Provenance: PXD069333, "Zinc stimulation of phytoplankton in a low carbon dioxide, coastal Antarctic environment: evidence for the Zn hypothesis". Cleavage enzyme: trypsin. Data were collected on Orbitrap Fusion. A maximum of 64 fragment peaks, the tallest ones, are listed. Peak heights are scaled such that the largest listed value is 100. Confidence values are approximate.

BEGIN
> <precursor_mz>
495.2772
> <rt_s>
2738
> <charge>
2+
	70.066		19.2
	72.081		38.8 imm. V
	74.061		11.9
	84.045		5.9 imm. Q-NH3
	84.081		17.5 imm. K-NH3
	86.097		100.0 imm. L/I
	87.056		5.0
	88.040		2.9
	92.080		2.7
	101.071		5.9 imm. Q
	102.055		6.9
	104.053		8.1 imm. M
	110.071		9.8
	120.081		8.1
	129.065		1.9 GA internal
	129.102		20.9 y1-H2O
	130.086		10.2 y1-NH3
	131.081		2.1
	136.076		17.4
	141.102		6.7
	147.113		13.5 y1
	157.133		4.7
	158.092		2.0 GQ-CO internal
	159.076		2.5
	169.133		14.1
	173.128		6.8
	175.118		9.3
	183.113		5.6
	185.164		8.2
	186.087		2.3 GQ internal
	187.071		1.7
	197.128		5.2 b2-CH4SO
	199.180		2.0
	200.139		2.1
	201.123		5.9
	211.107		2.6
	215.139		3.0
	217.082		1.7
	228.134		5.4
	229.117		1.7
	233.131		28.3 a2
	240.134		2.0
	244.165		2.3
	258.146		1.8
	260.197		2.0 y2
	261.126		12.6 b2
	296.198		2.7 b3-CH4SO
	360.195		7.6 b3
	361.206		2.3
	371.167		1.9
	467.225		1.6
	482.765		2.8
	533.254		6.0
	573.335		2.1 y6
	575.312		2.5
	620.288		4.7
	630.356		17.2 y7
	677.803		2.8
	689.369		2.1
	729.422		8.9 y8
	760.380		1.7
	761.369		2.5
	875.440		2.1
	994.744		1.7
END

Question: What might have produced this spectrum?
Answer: M(+15.99)LVGGAGQIK
Probability correct: 98%

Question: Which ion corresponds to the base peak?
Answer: The peak at m/z 86.097 is the ion imm. L/I, which here means the immonium ion of leucine or isoleucine.